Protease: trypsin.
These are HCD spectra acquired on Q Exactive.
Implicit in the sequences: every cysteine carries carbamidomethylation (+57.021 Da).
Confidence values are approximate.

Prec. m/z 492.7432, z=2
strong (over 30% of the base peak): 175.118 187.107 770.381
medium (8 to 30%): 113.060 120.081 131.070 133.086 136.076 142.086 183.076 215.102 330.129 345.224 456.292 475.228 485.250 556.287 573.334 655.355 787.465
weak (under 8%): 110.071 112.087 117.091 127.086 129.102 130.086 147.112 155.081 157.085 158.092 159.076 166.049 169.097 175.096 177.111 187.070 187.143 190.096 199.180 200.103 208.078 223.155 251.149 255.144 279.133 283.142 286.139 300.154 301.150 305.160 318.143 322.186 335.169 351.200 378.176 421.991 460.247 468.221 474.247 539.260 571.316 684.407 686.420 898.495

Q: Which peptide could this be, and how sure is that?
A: {"DVDVAYFR": "99%"}

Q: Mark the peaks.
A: immonium R-NH3 112.087, immonium F 120.081, immonium Y 136.076, y1-NH3 158.092, y1 175.118, a2 187.107, b2 215.102, internal DVA 286.139, y2-NH3 305.160, y2 322.186, b3 330.129, y3-NH3 468.221, y3 485.250, y4-NH3 539.260, y4 556.287, y5 655.355, y6 770.381

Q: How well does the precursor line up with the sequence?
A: We calculate m/z 492.7429, so the error is +0.6 ppm.

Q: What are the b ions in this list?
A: b2 and b3.